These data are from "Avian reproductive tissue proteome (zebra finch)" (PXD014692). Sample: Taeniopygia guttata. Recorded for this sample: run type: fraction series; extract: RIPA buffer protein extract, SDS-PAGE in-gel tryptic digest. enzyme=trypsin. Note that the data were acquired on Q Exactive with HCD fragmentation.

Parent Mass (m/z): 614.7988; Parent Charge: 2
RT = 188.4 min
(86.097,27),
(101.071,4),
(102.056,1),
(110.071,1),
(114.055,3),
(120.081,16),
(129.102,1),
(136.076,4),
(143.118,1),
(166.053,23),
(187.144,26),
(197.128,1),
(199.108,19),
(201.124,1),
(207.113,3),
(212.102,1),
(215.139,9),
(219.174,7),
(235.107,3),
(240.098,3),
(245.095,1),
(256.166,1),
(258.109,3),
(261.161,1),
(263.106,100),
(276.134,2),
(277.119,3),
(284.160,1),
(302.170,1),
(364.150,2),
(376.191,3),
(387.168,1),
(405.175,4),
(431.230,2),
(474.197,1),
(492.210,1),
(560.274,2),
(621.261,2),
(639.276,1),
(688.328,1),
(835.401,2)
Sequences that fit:
1) TLSFEQFLPM(ox), probability 99%
Molecular formula: C57H85N11O17S
Intensity explained: 91%
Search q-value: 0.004
Neutral mass: 1227.583 Da
Order not shown by the fragments: T1-L2, F4-F7
Ion assignments:
(86.097,27) [imm(L/I)],
(101.071,4) [imm(Q)],
(102.056,1) [imm(E)],
(110.071,1) [unknown],
(114.055,3) [unknown],
(120.081,16) [imm(F)],
(129.102,1) [unknown],
(136.076,4) [unknown],
(143.118,1) [unknown],
(166.053,23) [y1+],
(187.144,26) [a2+],
(197.128,1) [b2-H2O+],
(199.108,19) [y2-CH4SO+],
(201.124,1) [int LS],
(207.113,3) [int SF-CO],
(212.102,1) [unknown],
(215.139,9) [b2+],
(219.174,7) [unknown],
(235.107,3) [int SF],
(240.098,3) [int EQ-H2O],
(245.095,1) [y2-H2O+],
(256.166,1) [unknown],
(258.109,3) [int EQ],
(261.161,1) [int FL],
(263.106,100) [y2+],
(276.134,2) [int QF],
(277.119,3) [int FE],
(284.160,1) [b3-H2O+],
(302.170,1) [b3+],
(364.150,2) [int SFE],
(376.191,3) [y3+],
(387.168,1) [int FEQ-H2O],
(405.175,4) [int FEQ],
(431.230,2) [b4-H2O+],
(474.197,1) [unknown],
(492.210,1) [int SFEQ],
(560.274,2) [b5-H2O+],
(621.261,2) [unknown],
(639.276,1) [unknown],
(688.328,1) [b6-H2O+],
(835.401,2) [b7-H2O+]